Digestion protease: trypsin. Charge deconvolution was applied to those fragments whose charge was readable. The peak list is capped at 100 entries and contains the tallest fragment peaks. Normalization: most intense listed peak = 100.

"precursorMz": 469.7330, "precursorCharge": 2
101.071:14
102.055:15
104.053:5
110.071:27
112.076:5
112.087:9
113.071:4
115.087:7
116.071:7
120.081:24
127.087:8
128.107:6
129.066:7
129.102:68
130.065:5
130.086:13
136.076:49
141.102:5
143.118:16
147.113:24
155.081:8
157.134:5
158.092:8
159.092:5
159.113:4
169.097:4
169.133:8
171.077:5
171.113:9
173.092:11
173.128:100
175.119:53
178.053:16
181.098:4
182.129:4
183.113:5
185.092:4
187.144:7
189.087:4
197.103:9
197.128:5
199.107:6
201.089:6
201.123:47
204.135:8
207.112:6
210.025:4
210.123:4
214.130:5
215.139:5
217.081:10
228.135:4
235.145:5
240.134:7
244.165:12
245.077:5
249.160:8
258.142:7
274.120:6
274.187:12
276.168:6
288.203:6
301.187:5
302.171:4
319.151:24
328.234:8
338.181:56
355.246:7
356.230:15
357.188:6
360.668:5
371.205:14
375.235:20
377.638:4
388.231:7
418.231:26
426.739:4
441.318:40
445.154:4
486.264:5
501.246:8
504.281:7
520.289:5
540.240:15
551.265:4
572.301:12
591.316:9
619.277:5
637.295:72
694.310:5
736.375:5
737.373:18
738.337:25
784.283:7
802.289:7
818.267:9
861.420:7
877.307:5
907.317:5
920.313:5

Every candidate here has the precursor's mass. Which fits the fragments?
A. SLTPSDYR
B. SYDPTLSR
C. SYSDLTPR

The peptide is SLTPSDYR (A). How many b and y ions does each candidate match? 8 for A, 2 for B and 1 for C.

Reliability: 98%
Fragment annotation:
| m/z | ion |
|---|---|
| 112.087 | immonium R-NH3 |
| 136.076 | immonium Y |
| 158.092 | y1-NH3+ |
| 173.128 | a2+ |
| 175.119 | y1+ |
| 183.113 | b2-H2O+ |
| 201.123 | b2+ |
| 302.171 | b3+ |
| 319.151 | y5++ |
| 338.181 | y2+ |
| 360.668 | y6-H2O++ |
| 540.240 | y4+ |
| 619.277 | y5-H2O+ |
| 637.295 | y5+ |
| 738.337 | y6+ |